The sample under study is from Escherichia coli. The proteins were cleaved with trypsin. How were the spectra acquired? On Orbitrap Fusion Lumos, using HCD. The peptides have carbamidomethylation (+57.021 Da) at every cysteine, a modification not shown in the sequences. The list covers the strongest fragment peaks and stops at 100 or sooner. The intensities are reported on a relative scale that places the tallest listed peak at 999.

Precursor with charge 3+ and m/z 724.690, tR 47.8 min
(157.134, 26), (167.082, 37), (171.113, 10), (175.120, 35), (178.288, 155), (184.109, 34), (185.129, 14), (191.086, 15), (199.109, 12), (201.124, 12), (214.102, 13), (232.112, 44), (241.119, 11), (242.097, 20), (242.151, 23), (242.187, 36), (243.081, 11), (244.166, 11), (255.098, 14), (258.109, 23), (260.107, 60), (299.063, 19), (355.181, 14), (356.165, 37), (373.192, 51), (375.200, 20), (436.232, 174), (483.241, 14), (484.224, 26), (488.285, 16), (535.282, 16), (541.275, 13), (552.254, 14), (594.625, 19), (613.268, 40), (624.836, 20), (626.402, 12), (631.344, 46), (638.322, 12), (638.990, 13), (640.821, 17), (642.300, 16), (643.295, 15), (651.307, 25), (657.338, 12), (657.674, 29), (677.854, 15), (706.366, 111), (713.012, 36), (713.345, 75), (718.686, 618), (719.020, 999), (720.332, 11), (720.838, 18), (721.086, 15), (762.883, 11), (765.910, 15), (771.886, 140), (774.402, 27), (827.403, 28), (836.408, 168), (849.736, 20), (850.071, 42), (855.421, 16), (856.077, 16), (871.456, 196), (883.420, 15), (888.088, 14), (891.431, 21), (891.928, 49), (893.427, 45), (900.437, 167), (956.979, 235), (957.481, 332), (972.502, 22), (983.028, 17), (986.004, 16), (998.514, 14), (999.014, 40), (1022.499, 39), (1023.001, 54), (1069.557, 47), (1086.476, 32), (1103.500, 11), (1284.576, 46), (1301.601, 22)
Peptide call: QMLQEMGREPTPE(me)E(me)LAER (prob. 90%)
PTMs: methylation on E13 and methylation on E14 | Monoisotopic mass: 2171.0351 Da | Bonds covered: 15 of 17 | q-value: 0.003 | Source protein: RNA polymerase sigma factor RpoD (rpoD, P00579) | Protein positions: 469-486 | Measured neutral mass: 2171.048 Da | Residues whose order the peaks leave open: R8-E9, A16-E17
Explained peaks:
- internal LA-CO, 157.13
- internal PT-CO, 171.11
- y1+, 175.12
- internal LA, 185.13
- internal PT, 199.11
- a2+, 232.11
- internal PE(me), 241.12
- b2-H2O+, 242.10
- internal LQ, 242.15
- b2-NH3+, 243.08
- internal QE, 258.11
- b2+, 260.11
- b3-H2O+, 355.18
- b3-NH3+, 356.17
- b3+, 373.19
- y3+, 375.20
- y7++, 436.23
- b4-H2O+, 483.24
- b4-NH3+, 484.22
- y4+, 488.29
- y9++, 535.28
- b9++, 552.25
- b5-NH3+, 613.27
- y5+, 631.34
- y16+++, 638.32
- b11-H2O++, 642.30
- b11++, 651.31
- y11++, 677.85
- y12++, 706.37
- prec-H2O+++, 718.69
- prec-NH3+++, 719.02
- y13-H2O++, 762.88
- y13++, 771.89
- y6+, 774.40
- y14-H2O++, 827.40
- y14++, 836.41
- y7+, 871.46
- y15-H2O++, 891.43
- y15-NH3++, 891.93
- y15++, 900.44
- y16++, 956.98
- y16++ isotope, 957.48
- y8+, 972.50
- y17++, 1022.50
- y17++ isotope, 1023.00
- y9+, 1069.56
- b9-NH3+, 1086.48
- b9+, 1103.50
- b11-NH3+, 1284.58
- b11+, 1301.60